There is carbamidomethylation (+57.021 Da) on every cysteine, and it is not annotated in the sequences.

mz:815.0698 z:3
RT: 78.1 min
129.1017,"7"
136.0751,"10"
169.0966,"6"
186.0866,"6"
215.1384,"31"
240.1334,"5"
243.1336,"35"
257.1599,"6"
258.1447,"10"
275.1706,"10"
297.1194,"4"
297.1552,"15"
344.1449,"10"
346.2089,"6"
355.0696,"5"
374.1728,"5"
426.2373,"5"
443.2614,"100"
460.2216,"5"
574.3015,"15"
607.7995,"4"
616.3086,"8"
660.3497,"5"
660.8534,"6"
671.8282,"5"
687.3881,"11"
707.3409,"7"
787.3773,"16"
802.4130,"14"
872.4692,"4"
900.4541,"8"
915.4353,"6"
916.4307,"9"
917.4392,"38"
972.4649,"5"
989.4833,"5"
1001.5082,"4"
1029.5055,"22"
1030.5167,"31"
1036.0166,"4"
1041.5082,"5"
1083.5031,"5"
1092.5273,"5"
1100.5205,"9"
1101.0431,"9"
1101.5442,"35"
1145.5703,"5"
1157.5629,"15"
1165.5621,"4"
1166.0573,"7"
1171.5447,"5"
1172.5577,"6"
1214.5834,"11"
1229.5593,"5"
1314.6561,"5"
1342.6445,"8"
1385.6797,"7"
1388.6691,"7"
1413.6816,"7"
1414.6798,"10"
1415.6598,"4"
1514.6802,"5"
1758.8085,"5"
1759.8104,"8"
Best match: IEMEQRLEQGQAIDDLMPAQK
Confidence: firm, 99%
Mods: none
Elemental formula: C102H171N29O36S2
Precursor error: -0.3 ppm
Share of listed intensity explained: 74%
Cleavages seen: 17 of 20
Protein: Creatine kinase B-type (CKB, P12277)
Protein positions: 361-381
Ion assignments: 129.1017 is y1-H2O, 169.0966 is int(PA), 186.0866 is int(QG), 215.1384 is a2, 243.1336 is b2, 257.1599 is y2-H2O, 258.1447 is y2-NH3, 275.1706 is y2, 297.1552 is int(PAQ), 344.1449 is int(IDD), 346.2089 is y3, 374.1728 is b3, 426.2373 is y4-NH3, 443.2614 is y4, 574.3015 is y5, 607.7995 is b10++, 671.8282 is b11++, 687.3881 is y6, 707.3409 is b12++, 787.3773 is b6, 802.4130 is y7, 872.4692 is a7, 900.4541 is b7, 917.4392 is y8, 1001.5082 is a8, 1029.5055 is b8, 1030.5167 is y9, 1092.5273 is y19-NH3++, 1101.0431 is y19++, 1157.5629 is b9, 1165.5621 is y20++, 1166.0573 is y20++ isotope, 1214.5834 is b10, 1314.6561 is a11, 1342.6445 is b11, 1385.6797 is a12, 1413.6816 is b12, 1414.6798 is b12 isotope

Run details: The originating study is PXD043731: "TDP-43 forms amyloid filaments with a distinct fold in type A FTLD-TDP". Derived from Homo sapiens. Digestion enzyme: chymotrypsin. Instrument and fragmentation method: Orbitrap Eclipse, HCD.